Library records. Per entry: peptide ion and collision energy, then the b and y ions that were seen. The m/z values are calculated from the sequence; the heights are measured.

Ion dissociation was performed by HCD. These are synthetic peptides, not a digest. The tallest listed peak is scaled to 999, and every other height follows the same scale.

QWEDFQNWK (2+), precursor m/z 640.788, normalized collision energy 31
147.113 376 y1
315.145 94 b2
333.192 552 y2
361.685 35 y5^2
447.235 670 y3
575.294 341 y4
722.362 670 y5
837.389 928 y6
966.432 999 y7
1134.464 59 b8
1152.511 165 y8

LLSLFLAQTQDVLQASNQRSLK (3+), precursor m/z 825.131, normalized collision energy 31
147.113 80 y1
227.175 390 b2
314.207 270 b3
574.360 150 b5
743.902 80 y13^2
794.426 270 y14^2
832.464 210 y7
858.455 390 y15^2
893.974 999 y16^2
903.501 240 y8
950.516 939 y17^2
1024.050 789 y18^2
1031.559 260 y9
1080.592 80 y19^2
1124.108 749 y20^2
1144.643 210 y10
1243.712 80 y11
1358.739 150 y12

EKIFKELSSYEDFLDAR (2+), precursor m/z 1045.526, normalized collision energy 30
175.119 170 y1
246.156 999 y2
258.145 190 b2
361.183 90 y3
371.229 559 b3
474.267 80 y4
518.297 330 b4
621.336 380 y5
646.392 210 b5
736.362 140 y6
775.435 170 b6
786.881 180 y13^2
860.415 330 y14^2
865.405 160 y7
888.519 280 b7
916.957 230 y15^2
975.551 120 b8
981.004 210 y16^2
1028.468 210 y8
1062.583 50 b9
1115.500 410 y9
1202.532 949 y10
1315.616 689 y11
1444.659 729 y12
1469.716 100 b12
1572.754 290 y13
1719.822 240 y14

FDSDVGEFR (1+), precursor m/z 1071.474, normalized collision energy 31
175.119 220 y1
263.103 40 b2
322.187 370 y2
451.230 20 y3
465.162 150 b4
508.251 60 y4
564.230 30 b5
607.320 999 y5
621.251 20 b6
722.347 20 y6
750.294 40 b7
809.379 849 y7

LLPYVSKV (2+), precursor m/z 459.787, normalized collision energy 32
118.086 110 y1
227.175 260 b2
246.181 160 y2
333.213 380 y3
346.703 999 y6^2
432.282 390 y4
595.345 390 y5
692.398 599 y6
805.482 20 y7